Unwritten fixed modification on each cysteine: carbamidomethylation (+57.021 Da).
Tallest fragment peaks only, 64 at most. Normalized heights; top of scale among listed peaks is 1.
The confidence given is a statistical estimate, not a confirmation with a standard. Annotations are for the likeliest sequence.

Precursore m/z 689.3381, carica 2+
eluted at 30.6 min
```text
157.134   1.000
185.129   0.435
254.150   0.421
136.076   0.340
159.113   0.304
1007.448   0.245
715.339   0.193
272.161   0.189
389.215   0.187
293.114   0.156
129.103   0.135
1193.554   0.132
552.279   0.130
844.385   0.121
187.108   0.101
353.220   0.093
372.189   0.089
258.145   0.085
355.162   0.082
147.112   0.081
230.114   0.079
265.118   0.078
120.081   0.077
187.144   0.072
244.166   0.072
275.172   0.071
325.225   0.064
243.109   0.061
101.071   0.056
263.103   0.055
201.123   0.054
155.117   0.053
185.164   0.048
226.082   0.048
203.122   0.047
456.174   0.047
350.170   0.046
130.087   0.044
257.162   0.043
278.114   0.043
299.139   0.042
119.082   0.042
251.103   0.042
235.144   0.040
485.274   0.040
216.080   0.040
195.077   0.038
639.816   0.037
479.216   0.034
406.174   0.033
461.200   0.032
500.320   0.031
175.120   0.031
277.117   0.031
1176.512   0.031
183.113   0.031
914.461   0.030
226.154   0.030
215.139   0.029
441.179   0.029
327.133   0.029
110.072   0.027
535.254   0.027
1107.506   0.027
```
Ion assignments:
mz,ion
147.112,y1
275.172,y2
389.215,y3
552.279,y4
715.339,y5
844.385,y6
1007.448,y7
1193.554,y9
185.129,b2
272.161,b3
129.103,y1-H2O
130.087,y1-NH3
257.162,y2-H2O
258.145,y2-NH3
372.189,y3-NH3
535.254,y4-NH3
1176.512,y9-NH3
254.150,b3-H2O
353.220,b4-H2O
157.134,a2
244.166,a3
159.113,int(SV-CO)
183.113,int(IS-H2O)
187.108,int(SV)
201.123,int(IS)
243.109,int(NQ)
265.118,int(YE-CO)
278.114,int(YN)
293.114,int(YE)
299.139,int(YY-CO)
327.133,int(YY)
350.170,int(SVY)
406.174,int(YNQ)
441.179,int(YYN)
456.174,int(YEY)
479.216,int(SVYE)
101.071,imm Q
136.076,imm Y
Interpretation: AISVYEYYNQK
Estimated confidence: very strong, 99%
Other candidates: none close
PTMs: none | Chemical formula: C64H92N14O20 | Precursor mass error: +0.3 ppm | Intensity explained: 82% | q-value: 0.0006 | Neutral mass: 1376.662 Da | Order taken from the database: A1-I2

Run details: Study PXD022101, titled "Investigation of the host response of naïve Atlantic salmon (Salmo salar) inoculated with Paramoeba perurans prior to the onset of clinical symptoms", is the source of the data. Source species: Salmo salar. The sample: material: blood serum. Digestion was done with trypsin. How were the spectra acquired? On Q Exactive, using HCD.